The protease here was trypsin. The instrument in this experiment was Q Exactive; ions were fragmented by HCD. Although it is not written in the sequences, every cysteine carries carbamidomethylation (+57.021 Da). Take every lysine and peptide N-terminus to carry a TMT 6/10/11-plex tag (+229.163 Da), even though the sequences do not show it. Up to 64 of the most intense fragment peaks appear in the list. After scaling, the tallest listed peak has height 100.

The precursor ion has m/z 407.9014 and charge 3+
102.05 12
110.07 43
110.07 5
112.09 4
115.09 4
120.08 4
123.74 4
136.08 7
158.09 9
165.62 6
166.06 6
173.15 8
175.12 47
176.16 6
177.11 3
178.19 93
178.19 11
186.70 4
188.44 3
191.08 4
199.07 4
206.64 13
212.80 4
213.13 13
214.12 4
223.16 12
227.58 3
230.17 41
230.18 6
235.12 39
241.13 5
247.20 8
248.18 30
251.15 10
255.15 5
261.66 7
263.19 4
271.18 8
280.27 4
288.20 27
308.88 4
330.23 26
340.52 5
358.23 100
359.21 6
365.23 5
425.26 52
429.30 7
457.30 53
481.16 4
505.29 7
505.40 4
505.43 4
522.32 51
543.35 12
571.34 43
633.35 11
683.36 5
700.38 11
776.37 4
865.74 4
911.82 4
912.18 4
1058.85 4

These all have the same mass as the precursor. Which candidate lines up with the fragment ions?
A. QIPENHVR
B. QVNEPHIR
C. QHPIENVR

Choose B, QVNEPHIR. Matched b and y ions by option: 2 for A, 10 for B and 2 for C.

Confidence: very high
Peaks accounted for: imm(E) 102.05; imm(H) 110.07; imm(R-NH3) 112.09; y_1-NH3 158.09; y_1 175.12; y_3++ 213.13; int(VN) 214.12; int(HI-CO) 223.16; tag ion 230.17; int(PH) 235.12; int(HI) 251.15; y_4++ 261.66; y_2-NH3 271.18; y_2 288.20; a_1 330.23; b_1 358.23; y_3 425.26; a_2 429.30; b_2 457.30; y_4-NH3 505.29; y_4 522.32; a_3 543.35; b_3 571.34; y_5-H2O 633.35; b_4-NH3 683.36; b_4 700.38